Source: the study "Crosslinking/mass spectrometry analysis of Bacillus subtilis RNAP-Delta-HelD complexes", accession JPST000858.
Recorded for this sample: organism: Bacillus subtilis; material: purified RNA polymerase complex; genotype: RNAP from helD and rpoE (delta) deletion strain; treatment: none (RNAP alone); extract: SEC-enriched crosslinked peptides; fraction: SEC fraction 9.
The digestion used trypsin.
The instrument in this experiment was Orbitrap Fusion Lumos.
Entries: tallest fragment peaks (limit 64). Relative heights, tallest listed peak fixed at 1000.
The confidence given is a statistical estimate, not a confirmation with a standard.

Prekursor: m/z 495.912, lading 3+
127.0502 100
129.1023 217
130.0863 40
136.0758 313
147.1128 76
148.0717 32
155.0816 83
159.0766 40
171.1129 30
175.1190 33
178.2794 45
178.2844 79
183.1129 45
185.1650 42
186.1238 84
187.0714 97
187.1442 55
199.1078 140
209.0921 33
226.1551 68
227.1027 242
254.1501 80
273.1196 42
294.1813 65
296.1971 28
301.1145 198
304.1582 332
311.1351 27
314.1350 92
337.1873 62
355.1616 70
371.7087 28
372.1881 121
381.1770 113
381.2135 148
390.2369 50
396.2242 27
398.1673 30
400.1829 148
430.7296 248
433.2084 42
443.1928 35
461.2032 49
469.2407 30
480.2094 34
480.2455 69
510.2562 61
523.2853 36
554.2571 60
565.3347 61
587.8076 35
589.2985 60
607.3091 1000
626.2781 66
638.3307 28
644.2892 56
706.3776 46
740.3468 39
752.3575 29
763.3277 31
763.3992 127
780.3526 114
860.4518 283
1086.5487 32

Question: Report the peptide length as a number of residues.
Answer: The peptide is 14 residues long.

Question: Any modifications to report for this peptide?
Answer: None to report.

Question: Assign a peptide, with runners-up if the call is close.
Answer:
1. GENVPEPGVPESFK	confident

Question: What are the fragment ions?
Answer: y1+ (147.1128), y2+ (294.1813), y3+ (381.2135), y4+ (510.2562), y5+ (607.3091), y5++ (304.1582), y6+ (706.3776), y7+ (763.3992), y8+ (860.4518), y8++ (430.7296), y10+ (1086.5487), b2+ (187.0714), b3+ (301.1145), b4+ (400.1829), b6+ (626.2781), b8+ (780.3526), y1-H2O+ (129.1023), y1-NH3+ (130.0863), y5-H2O+ (589.2985), b5-NH3+ (480.2094), b8-NH3+ (763.3277), a2+ (159.0766), a3+ (273.1196), a4+ (372.1881), a8+ (752.3575), int(PG) (155.0816), int(PE-CO) (199.1078), int(PE-H2O) (209.0921), int(PE) (227.1027), int(PGV) (254.1501), int(PES) (314.1350), int(PEPG) (381.1770), int(PESF) (461.2032), int(PEPGV) (480.2455)

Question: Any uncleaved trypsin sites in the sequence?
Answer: No missed sites.

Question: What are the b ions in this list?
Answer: b2, b3, b4, b6 and b8.